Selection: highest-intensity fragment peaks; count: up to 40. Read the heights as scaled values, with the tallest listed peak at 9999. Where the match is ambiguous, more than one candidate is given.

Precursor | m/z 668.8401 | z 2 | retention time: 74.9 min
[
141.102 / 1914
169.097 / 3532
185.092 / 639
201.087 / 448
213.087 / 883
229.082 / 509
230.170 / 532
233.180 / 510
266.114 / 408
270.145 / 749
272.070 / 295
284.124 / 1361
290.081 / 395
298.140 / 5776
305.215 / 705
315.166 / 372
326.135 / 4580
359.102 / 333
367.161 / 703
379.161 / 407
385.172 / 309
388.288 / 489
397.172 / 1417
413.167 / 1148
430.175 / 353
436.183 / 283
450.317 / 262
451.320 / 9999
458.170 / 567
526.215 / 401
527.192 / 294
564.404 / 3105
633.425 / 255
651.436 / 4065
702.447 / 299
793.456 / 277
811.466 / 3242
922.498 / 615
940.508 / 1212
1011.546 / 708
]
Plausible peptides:
- (ac)-ADPAEC(cam)SIK(tmtpro) | very high, 99%
PTMs: acetylation on the N-terminus, carbamidomethylation on C6 and a TMTpro tag on K9 | Matched intensity: 89% | Backbone bonds with an ion: 7 of 8 | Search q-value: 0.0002 | Observed mass: 1335.666 Da | Residues whose order the peaks leave open: A1-D2
Ions assigned: 451.320 y1, 298.140 a3, 326.135 b3, 651.436 y3, 169.097 int PA, 811.466 y4, 564.404 y2, 141.102 int PA-CO, 397.172 b4, 284.124 int DPA, 940.508 y5, 413.167 int DPAE, 213.087 int DP, 1011.546 y6, 305.215 tag ion, 185.092 int DP-CO, 922.498 y5-H2O, 458.170 int PAEC(cam), 229.082 b2, 201.087 a2, 379.161 b4-H2O, 526.215 b5, 290.081 int EC(cam), 272.070 int EC(cam)-H2O, 793.456 y4-H2O, 633.425 y3-H2O

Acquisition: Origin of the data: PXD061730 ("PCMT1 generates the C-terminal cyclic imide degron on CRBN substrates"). The study covers Homo sapiens and Mus musculus. Sample conditions: run type: fraction series; material: hippocampus; tmt channels: wild type and Crbn knockout mice (4 each); fraction: 4. The proteins underwent trypsin digestion. Instrument: Orbitrap Eclipse; fragmentation: HCD.